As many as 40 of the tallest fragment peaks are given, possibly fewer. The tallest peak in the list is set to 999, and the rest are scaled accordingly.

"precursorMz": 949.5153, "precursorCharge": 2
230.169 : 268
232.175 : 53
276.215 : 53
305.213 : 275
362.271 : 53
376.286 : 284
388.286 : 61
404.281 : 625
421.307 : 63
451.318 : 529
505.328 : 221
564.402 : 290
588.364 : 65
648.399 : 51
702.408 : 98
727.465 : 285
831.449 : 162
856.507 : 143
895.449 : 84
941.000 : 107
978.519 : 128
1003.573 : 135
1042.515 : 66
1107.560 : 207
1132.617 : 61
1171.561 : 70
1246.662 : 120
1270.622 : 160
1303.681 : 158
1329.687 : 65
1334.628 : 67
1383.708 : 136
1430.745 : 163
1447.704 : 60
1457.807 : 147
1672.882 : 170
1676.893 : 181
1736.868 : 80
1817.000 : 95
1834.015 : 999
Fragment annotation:
y1 +K[TMTpro] 451.318
y2 +L 564.402
y3 +Y 727.465
y4 +E 856.507
y5 +F 1003.573
y6 +E 1132.617
y7 +N 1246.662
b1 +[TMTpro]-V 404.281
b2 +T 505.328
b5 +M[Oxidation]NE 895.449
b6 +F 1042.515
b7 +E 1171.561
b8 +Y 1334.628
b9 +L 1447.704
y9-CH4SO 1430.745
b3-CH4SO 588.364
b4-CH4SO 702.408
b5-CH4SO 831.449
b6-CH4SO 978.519
b7-CH4SO 1107.560
b8-CH4SO 1270.622
b9-CH4SO 1383.708
a1 376.286
p-NH3²⁺ 941.000
tag ion 305.213
ID: [TMTpro]-VTM[Oxidation]NEFEYLK[TMTpro] [99%]
Mass error: +0.4 ppm | Intensity explained: 65% | Bonds covered: 9 of 9 | Protein: RAC-alpha serine/threonine-protein kinase (Akt1, P31750) | Species: Mus musculus | Neutral mass: 1897.016 Da

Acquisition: Material from Mus musculus was analysed. Conditions of this sample: strain: C57BL/6J; genotype: wild type; mixed in run: ages 6, 15, 24 and 30 months. Digested with trypsin. Measurements were performed with Orbitrap Fusion Lumos as the instrument.